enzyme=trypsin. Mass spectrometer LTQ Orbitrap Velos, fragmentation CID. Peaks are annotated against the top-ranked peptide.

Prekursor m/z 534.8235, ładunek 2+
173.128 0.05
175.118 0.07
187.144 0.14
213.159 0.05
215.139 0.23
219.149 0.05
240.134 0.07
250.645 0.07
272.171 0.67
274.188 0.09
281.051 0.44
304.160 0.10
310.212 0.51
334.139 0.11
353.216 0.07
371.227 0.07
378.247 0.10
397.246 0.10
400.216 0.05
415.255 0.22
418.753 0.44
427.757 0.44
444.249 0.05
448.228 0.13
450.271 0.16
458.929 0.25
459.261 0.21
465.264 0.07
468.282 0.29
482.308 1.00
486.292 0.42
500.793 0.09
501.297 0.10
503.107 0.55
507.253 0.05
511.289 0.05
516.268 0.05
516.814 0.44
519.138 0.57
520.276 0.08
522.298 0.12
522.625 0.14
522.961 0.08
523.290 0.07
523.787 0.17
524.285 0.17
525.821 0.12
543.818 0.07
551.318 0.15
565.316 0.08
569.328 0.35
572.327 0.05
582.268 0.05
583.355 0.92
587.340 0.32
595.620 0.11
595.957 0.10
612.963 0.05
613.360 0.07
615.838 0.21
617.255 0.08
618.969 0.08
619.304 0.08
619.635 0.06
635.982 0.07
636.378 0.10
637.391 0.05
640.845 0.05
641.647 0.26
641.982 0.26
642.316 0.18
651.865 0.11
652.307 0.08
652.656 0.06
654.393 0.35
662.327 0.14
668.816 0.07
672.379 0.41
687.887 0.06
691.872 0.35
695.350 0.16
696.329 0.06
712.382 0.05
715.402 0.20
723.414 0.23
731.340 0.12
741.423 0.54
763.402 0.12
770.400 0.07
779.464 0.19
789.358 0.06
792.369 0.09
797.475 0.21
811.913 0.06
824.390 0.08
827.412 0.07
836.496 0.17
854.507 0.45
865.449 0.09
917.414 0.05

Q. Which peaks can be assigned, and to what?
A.
482.308 → y4
583.355 → y5
272.171 → y2
741.423 → y7
310.212 → b3-18
854.507 → y8
418.753 → y8-18^2+
427.757 → y8^2+
486.292 → b5
569.328 → b6-18
654.393 → y6
587.340 → b6
468.282 → b5-18
723.414 → y7-18
215.139 → b2
415.255 → b4
797.475 → b8
779.464 → b8-18
836.496 → y8-18
187.144 → a2
525.821 → parent-18^2+
636.378 → y6-18
397.246 → b4-18
175.118 → y1

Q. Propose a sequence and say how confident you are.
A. LTLSATPIPR - 99%